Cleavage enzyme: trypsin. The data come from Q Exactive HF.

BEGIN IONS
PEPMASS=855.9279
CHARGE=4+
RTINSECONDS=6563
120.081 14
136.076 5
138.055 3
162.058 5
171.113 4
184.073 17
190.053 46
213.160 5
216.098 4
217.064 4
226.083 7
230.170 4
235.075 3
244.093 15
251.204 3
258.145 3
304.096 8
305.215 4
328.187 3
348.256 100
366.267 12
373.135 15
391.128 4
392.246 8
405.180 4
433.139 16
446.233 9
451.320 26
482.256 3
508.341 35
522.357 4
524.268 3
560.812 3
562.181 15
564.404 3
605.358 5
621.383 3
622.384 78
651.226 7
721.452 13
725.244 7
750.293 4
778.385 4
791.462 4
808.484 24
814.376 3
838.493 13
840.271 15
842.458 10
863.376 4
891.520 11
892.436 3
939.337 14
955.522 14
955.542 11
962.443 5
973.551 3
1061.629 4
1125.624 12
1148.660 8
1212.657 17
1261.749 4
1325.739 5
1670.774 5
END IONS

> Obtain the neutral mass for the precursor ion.
It comes to 3419.682 Da, via (m/z − 1.00728) × 4.

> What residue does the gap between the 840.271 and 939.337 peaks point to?
The spacing of 99.066 matches valine (V), whose residue mass is 99.068.

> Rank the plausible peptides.
- (+42.01)-M(+15.99)NEEYDVIVLGTGLTEC(+57.02)ILSGIM(+15.99)SVNGK(+304.21) (0.99)

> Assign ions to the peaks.
136.076 imm(Y) | 162.058 a1 | 171.113 int(LG) | 190.053 b1 | 213.160 int(VI) | 216.098 int(GTG) | 217.064 int(M(+15.99)S-H2O) | 226.083 int(NE-H2O) | 235.075 int(M(+15.99)S) | 244.093 int(NE) | 258.145 int(LSG) | 304.096 b2 | 305.215 intact tag | 328.187 int(DVI) | 373.135 int(NEE) | 391.128 int(TEC(+57.02)) | 405.180 int(SGIM(+15.99)) | 433.139 b3 | 451.320 y1 | 508.341 y2 | 562.181 b4 | 605.358 y3-NH3 | 622.384 y3 | 721.452 y4 | 725.244 b5 | 791.462 y5-NH3 | 808.484 y5 | 840.271 b6 | 891.520 y6-CH4SO | 939.337 b7 | 955.522 y6 | 1061.629 y8-CH4SO | 1125.624 y8 | 1148.660 y9-CH4SO | 1212.657 y9 | 1261.749 y10-CH4SO | 1325.739 y10

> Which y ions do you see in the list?
y1, y2, y3, y4, y5, y6, y8, y9 and y10.

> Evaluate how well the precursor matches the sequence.
Calculated m/z 855.9281 implies an error of -0.3 ppm.

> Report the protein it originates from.
Rab GDP dissociation inhibitor beta (Gdi2, P50399), residues 1 to 28.

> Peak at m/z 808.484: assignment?
m/z 808.484 is assigned as y5, that is, the last 5 residues (SVNGK), charge 1+.